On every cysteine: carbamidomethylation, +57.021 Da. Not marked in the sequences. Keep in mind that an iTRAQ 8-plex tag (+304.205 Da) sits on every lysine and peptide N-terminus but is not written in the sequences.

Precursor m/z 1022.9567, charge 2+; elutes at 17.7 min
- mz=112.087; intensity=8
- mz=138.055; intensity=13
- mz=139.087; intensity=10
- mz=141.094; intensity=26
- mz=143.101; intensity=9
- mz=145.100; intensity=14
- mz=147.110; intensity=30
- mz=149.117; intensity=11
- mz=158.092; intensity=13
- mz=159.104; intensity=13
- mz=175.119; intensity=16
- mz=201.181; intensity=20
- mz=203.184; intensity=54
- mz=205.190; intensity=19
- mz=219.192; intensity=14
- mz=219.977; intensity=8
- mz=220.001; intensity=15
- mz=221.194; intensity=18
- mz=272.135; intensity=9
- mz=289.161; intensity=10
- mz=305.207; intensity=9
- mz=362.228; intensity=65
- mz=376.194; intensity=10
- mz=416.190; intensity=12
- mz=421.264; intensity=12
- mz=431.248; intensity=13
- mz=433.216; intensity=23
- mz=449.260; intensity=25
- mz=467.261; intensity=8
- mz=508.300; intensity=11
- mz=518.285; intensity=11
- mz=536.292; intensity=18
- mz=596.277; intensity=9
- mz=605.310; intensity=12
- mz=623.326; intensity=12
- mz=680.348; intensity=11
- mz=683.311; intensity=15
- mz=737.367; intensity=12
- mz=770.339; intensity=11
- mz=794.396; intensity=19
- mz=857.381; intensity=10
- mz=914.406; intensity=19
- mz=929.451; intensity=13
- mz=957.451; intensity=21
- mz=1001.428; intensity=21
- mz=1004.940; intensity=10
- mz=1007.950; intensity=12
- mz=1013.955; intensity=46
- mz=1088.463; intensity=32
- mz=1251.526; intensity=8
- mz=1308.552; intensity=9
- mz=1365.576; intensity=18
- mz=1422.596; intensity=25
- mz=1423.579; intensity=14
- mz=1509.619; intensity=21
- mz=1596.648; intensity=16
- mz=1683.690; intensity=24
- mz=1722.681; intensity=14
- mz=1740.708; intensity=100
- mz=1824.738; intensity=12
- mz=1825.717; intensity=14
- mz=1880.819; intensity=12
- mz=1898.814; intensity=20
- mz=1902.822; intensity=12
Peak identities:
175.119: y(1)+ +R
289.161: y(3)+ +GG
376.194: y(4)+ +S
433.216: y(5)+ +G
596.277: y(6)+ +Y
683.311: y(7)+ +S
770.339: y(8)+ +S
857.381: y(9)+ +S
914.406: y(10)+ +G
1001.428: y(11)+ +S
1088.463: y(12)+ +S
1251.526: y(13)+ +Y
1308.552: y(14)+ +G
1365.576: y(15)+ +G
1422.596: y(16)+ +G
1509.619: y(17)+ +S
1596.648: y(18)+ +S
1683.690: y(19)+ +S
362.228: b(1)+ +G
449.260: b(2)+ +S
536.292: b(3)+ +S
623.326: b(4)+ +S
680.348: b(5)+ +G
737.367: b(6)+ +G
794.396: b(7)+ +G
957.451: b(8)+ +Y
158.092: y(1)-NH3+
272.135: y(3)-NH3+
416.190: y(5)-NH3+
431.248: b(2)-H2O+
518.285: b(3)-H2O+
605.310: b(4)-H2O+
421.264: a(2)+
508.300: a(3)+
1013.955: parent-H2O++
112.087: Imm-R-NH3
Matches:
1) GSSSGGGYSSGSSSYGSGGR	high
Modifications: only the fixed ones | Formula: C74[13C]7H125N26[15N]O35 | Theoretical neutral mass: 2043.9037 Da | Share of listed intensity explained: 54% | Cleavages seen: 18 of 19 | Organism: Homo sapiens

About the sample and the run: The sample is from Penaeus vannamei. Recorded for this sample: material: hepatopancreas; treatment: white spot syndrome virus infection; time: 12 h post infection. The protein sample was treated with trypsin for digestion. Which instrument? Q Exactive HF.